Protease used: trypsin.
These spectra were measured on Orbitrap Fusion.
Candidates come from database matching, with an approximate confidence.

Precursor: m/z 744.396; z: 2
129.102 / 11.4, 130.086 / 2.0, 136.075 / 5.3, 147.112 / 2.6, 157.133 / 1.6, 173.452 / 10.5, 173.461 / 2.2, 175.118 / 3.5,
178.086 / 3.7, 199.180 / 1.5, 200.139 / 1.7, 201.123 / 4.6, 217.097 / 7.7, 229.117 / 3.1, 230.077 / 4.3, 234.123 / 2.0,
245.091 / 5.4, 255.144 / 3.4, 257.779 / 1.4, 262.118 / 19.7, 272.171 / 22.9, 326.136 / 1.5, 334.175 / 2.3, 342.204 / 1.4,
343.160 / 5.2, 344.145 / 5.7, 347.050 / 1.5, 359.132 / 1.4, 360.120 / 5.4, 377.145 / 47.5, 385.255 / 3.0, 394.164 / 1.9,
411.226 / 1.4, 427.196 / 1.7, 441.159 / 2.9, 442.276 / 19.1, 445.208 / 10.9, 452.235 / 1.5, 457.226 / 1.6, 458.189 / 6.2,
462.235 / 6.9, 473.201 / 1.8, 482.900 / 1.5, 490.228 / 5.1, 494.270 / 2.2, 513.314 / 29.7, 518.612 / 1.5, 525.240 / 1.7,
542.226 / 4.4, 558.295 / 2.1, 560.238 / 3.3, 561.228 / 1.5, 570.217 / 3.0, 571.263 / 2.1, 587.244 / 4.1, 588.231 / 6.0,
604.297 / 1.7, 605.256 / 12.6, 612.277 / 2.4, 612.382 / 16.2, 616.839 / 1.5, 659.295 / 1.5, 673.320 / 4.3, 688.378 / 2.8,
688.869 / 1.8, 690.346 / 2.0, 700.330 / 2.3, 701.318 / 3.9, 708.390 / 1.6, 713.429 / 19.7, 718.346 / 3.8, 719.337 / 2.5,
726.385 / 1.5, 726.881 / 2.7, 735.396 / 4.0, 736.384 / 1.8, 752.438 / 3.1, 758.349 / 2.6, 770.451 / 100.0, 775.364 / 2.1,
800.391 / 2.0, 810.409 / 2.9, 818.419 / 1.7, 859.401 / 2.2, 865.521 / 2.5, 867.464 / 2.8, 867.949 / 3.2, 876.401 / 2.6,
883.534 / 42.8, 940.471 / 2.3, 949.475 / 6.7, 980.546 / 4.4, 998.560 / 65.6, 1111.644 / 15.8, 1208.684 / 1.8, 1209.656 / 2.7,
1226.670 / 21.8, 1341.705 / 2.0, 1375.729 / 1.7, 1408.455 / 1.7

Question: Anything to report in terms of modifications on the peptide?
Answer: Modifications to report: none.

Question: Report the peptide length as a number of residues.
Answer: Residues: 14.

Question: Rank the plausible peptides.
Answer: FNDLDLGTVAGLPR
Chance of being right: 0.99

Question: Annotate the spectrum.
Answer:
175.118	y1
272.171	y2
385.255	y3
442.276	y4
513.314	y5
612.382	y6
713.429	y7
770.451	y8
883.534	y9
998.560	y10
1111.644	y11
1226.670	y12
262.118	b2
377.145	b3
490.228	b4
605.256	b5
775.364	b7
876.401	b8
255.144	y2-NH3
752.438	y8-H2O
865.521	y9-H2O
980.546	y10-H2O
1209.656	y12-NH3
245.091	b2-NH3
359.132	b3-H2O
360.120	b3-NH3
473.201	b4-NH3
587.244	b5-H2O
588.231	b5-NH3
700.330	b6-H2O
701.318	b6-NH3
234.123	a2
462.235	a4
735.396	p-H2O(2+)
201.123	internal TV
229.117	internal DL
230.077	internal ND
342.204	internal LDL
343.160	internal NDL
344.145	internal DLD
457.226	internal DLDL
458.189	internal NDLD

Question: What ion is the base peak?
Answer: The annotation at m/z 770.451 is y8, which stands for the last 8 residues (GTVAGLPR), charge 1+.

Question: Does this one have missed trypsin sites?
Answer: No site was missed.

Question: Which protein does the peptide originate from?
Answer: Hydroxylamine reductase (hcp, A0ABV1DCL7, Enterocloster hominis), residues 420 to 433.